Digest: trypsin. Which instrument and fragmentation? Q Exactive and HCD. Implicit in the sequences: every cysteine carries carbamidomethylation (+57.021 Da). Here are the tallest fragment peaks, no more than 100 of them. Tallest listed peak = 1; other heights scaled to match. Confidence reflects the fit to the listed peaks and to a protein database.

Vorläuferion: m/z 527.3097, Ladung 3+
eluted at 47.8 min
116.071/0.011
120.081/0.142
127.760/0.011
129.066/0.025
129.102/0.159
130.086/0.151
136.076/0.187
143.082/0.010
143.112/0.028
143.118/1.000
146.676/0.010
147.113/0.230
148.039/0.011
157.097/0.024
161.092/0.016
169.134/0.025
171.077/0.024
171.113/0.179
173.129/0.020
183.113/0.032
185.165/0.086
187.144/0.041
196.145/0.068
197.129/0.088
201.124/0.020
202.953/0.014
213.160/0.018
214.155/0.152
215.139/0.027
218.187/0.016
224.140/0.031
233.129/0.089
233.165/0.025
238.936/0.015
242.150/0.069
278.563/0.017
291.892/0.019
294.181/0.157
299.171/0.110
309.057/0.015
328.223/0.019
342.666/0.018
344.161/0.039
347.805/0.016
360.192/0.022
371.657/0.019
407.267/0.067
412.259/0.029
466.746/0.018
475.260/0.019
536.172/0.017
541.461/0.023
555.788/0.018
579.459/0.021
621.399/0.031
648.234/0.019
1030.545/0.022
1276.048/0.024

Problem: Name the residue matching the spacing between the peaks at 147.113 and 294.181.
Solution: The gap equals 147.068 and corresponds to phenylalanine (F), which has a residue mass of 147.068.

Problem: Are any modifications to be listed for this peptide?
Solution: Modifications to report: none.

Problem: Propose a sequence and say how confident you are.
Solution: GIQIVTSPYTILFK
Probability correct: 99%

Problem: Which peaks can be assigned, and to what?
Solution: 147.113 = y1; 294.181 = y2; 407.267 = y3; 621.399 = y5; 171.113 = b2; 299.171 = b3; 412.259 = b4; 129.102 = y1-H2O; 130.086 = y1-NH3; 143.118 = a2; 173.129 = int. VT-CO; 183.113 = int. VT-H2O; 185.165 = int. IV-CO; 187.144 = int. TI-CO; 197.129 = int. TI-H2O; 201.124 = int. VT; 213.160 = int. IV; 214.155 = int. IQ-CO; 215.139 = int. TI; 242.150 = int. IQ; 328.223 = int. TIL; 120.081 = imm. F; 136.076 = imm. Y

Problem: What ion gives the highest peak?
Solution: What appears at m/z 143.118 is a2, namely the first 2 residues (GI), charge 1+, minus CO.

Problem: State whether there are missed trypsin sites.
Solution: None.

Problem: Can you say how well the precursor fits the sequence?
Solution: Error in ppm: +3.2 (calculated m/z 527.3080).